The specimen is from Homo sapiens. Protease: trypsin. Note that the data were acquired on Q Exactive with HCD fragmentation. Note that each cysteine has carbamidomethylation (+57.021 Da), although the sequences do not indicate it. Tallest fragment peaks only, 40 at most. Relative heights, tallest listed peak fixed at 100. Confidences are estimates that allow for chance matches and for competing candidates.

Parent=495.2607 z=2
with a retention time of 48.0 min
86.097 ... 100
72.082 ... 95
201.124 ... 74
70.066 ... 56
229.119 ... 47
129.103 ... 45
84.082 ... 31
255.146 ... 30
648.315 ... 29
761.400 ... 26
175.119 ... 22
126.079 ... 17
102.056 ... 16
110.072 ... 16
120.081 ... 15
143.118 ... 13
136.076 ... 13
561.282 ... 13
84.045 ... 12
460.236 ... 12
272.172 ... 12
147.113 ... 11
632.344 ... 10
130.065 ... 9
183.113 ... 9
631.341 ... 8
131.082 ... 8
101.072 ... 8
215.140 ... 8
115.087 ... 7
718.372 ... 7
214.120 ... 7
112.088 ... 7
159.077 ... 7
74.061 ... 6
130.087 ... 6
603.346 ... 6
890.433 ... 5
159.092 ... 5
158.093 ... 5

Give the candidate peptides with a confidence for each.
VELSTGMPR
ID confidence: 99%

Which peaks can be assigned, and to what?
175.119 [y(1)]; 272.172 [y(2)]; 460.236 [y(4)]; 561.282 [y(5)]; 648.315 [y(6)]; 761.400 [y(7)]; 229.119 [b(2)]; 158.093 [y(1)-NH3]; 255.146 [y(2)-NH3]; 201.124 [a(2)]; 131.082 [internal-TG-CO]; 159.077 [internal-TG]; 70.066 [imm(P)]; 72.082 [imm(V)]; 74.061 [imm(T)]; 84.045 [imm(E-H2O)]; 86.097 [imm(L/I)]; 102.056 [imm(E)]; 112.088 [imm(R-NH3)]

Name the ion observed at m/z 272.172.
The signal at m/z 272.172 is annotated y(2): the last 2 residues (PR), charge 1+.

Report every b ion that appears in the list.
b2.

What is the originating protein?
Serine/arginine-rich splicing factor 7 (SRSF7, Q16629), residues 79 to 87.